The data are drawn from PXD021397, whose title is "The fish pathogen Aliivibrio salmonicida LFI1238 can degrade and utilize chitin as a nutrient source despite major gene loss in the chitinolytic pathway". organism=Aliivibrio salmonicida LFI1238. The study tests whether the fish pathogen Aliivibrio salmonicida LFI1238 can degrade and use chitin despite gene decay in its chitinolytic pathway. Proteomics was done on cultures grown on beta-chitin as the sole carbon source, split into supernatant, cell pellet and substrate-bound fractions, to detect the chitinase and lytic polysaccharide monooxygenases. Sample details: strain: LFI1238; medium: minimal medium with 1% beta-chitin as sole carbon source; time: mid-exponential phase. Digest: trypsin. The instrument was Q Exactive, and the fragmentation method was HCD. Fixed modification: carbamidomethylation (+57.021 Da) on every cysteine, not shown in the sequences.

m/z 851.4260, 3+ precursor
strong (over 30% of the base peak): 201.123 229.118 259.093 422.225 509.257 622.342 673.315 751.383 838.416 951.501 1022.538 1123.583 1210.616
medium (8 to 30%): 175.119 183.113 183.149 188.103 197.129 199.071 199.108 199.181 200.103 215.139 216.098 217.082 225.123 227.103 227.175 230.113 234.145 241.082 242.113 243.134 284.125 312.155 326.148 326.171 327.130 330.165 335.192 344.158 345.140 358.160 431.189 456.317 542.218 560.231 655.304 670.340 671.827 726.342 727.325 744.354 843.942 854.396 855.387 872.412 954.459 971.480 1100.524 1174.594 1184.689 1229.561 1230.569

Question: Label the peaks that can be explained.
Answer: 234.145 is y2+ +SK; 335.192 is y3+ +T; 422.225 is y4+ +S; 509.257 is y5+ +S; 622.342 is y6+ +L; 751.383 is y7+ +E; 838.416 is y8+ +S; 951.501 is y9+ +I; 1022.538 is y10+ +A; 1123.583 is y11+ +T; 1210.616 is y12+ +S; 216.098 is b2+ +NT; 344.158 is b3+ +Q; 431.189 is b4+ +S; 560.231 is b5+ +E; 673.315 is b6+ +L; 744.354 is b7+ +A; 872.412 is b8+ +Q; 971.480 is b9+ +V; 1100.524 is b10+ +E; 1229.561 is b11+ +E; 199.071 is b2-NH3+; 326.148 is b3-H2O+; 327.130 is b3-NH3+; 542.218 is b5-H2O+; 655.304 is b6-H2O+; 726.342 is b7-H2O+; 727.325 is b7-NH3+; 854.396 is b8-H2O+; 855.387 is b8-NH3+; 954.459 is b9-NH3+; 188.103 is a2+; 183.113 is internal IS-H2O; 200.103 is internal AQ; 201.123 is internal IS; 215.139 is internal EL-CO; 217.082 is internal SE; 225.123 is internal EL-H2O; 229.118 is internal VE; 230.113 is internal TQ; 241.082 is internal EE-H2O; 243.134 is internal EL; 259.093 is internal EE; 312.155 is internal SEL-H2O; 330.165 is internal SEL; 345.140 is internal QSE; 358.160 is internal VEE; 1230.569 is b11+ isotope

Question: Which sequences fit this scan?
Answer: NTQSELAQVEEISTAISELSSTSK
Match confidence: almost certain, 99%

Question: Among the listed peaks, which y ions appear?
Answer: y2, y3, y4, y5, y6, y7, y8, y9, y10, y11 and y12.

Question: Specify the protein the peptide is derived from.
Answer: Methyl-accepting chemotaxis protein (VSAL_II0170, B6EQF2), residues 291 to 314.